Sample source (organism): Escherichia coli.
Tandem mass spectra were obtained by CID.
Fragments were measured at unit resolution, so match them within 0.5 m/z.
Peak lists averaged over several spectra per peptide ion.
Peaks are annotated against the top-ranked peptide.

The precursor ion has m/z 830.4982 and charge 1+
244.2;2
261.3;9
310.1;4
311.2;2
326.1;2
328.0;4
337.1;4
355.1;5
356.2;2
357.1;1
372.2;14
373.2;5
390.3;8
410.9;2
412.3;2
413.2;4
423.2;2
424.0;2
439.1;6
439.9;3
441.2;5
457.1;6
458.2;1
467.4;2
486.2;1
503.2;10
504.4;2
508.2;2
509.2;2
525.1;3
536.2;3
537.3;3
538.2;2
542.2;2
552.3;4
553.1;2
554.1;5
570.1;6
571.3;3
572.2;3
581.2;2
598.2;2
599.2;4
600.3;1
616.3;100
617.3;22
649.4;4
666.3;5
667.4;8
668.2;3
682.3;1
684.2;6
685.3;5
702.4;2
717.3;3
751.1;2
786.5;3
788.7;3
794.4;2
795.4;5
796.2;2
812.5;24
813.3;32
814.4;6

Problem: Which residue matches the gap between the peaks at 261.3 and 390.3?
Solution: The separation is 129.0, consistent with glutamate (E) at residue mass 129.0.

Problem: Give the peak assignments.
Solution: y2+ (261.3); y3+ (390.3); y4+ (503.2); y5+ (616.3); y3-H2O+ (372.2); precursor-H2O+ (812.5); precursor-NH3+ (813.3); y3-H2O+ iso1 (373.2); y4+ iso1 (504.4); y5+ iso1 (617.3)

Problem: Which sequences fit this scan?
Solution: ITLIENK (confidence 0.99)

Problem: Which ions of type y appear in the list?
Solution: y2, y3, y4 and y5.

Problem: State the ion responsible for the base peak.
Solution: m/z 616.3, ion y5+, the last 5 residues (LIENK), charge 1+.